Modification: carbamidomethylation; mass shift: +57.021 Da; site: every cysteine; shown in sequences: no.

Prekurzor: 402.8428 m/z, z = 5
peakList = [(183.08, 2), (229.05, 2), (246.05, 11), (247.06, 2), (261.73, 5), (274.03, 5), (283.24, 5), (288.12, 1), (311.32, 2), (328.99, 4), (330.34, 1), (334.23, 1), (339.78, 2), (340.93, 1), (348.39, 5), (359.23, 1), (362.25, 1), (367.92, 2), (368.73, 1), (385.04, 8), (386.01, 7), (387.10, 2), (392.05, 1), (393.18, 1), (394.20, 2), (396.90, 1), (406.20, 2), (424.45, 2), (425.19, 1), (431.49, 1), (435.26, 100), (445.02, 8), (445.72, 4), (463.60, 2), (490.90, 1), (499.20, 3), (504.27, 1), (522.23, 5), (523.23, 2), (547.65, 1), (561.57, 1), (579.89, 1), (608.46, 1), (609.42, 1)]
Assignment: CLPGLHPIFKLLVPHIR
Conf.: high, 99%
Theoretical neutral mass: 2009.1761 Da
Precursor error: +0.8 ppm
Intensity explained: 14%
Backbone bonds with an ion: 4 of 16
Residues whose order the peaks leave open: C1-L2, P3-L11, P14-R17
Fragment assignments: 246.05: a(2); 261.73: y(4) 2+; 274.03: b(2); 311.32: y(5) 2+; 367.92: y(6) 2+; 522.23: y(4)

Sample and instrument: Peptides were generated by digestion with trypsin. Fragmentation type: CID. Low-resolution MS/MS; allow 0.5 m/z on fragment masses.